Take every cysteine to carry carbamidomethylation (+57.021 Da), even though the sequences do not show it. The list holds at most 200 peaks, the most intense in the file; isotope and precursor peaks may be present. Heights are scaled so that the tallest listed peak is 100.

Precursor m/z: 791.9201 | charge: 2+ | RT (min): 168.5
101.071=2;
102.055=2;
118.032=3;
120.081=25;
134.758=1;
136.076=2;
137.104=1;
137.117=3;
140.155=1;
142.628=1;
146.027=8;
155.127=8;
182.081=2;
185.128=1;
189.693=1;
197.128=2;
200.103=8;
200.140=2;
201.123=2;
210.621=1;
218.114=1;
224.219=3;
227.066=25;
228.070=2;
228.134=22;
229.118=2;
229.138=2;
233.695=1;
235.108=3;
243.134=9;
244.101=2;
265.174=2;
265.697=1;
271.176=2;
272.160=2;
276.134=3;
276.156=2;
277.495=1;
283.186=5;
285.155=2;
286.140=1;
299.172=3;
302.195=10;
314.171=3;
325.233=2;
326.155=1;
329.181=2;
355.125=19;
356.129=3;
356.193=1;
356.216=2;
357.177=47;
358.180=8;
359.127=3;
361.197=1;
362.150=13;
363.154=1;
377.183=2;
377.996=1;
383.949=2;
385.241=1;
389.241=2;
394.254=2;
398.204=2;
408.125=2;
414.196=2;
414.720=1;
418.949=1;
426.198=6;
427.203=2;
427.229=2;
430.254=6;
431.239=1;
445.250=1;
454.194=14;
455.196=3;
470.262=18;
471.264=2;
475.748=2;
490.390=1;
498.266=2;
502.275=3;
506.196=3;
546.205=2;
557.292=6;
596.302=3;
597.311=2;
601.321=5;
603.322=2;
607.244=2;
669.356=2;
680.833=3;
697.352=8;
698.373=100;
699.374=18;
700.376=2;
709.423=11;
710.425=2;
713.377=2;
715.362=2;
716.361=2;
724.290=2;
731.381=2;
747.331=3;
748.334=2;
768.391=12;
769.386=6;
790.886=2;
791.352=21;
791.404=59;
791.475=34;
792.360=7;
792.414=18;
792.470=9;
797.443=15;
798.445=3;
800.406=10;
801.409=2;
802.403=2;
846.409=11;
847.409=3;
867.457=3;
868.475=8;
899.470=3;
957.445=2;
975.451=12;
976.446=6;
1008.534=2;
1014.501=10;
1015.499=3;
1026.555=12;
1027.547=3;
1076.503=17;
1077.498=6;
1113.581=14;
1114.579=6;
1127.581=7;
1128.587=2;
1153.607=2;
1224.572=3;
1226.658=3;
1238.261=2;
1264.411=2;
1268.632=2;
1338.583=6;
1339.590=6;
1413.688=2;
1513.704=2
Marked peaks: 276.156 y2, 389.241 y3, 601.321 y5, 698.373 y6, 797.443 y7, 868.475 y8, 1026.555 y10, 1113.581 y11, 1226.658 y12, 228.134 b2, 357.177 b3, 470.262 b4, 557.292 b5, 715.362 b7, 1008.534 y10-H2O, 669.356 y13-H2O++, 596.302 b6-H2O, 697.352 b7-H2O, 768.391 b8-H2O, 867.457 b9-H2O, 200.140 a2, 329.181 a3, 197.128 VP internal, 201.123 LS internal, 229.118 DL internal, 243.134 LE internal, 272.160 TAV internal, 356.216 LEL internal, 102.055 imm. E, 229.138 b2 isotope, 358.180 b3 isotope, 471.264 b4 isotope, 597.311 b6-H2O isotope, 699.374 y6 isotope, 700.376 y6 2nd isotope, 716.361 b7 isotope, 798.445 y7 isotope, 1114.579 y11 isotope
Call: (carb)-ALELSGTAVPPDLEK (confidence 99%)
Calculated mass: 1581.8250 Da; Error: +0.4 ppm; Bond coverage: 10 of 14; Source protein: Probable ATP-dependent RNA helicase DDX46 (DDX46, Q7L014); Precursor neutral mass: 1581.826 Da; Order taken from the database: A1-L2, G6-T7, P11-D12, E14-K15

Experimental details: Derived from Homo sapiens. Recorded for this sample: material: cells; strain: 143B.TK- and its rho0 derivative (mixed); method: SILAC labelling, Q Exactive; silac mix: rho0 cells versus parental 143B.TK- cells. The protease used was trypsin. Fragmentation method: HCD.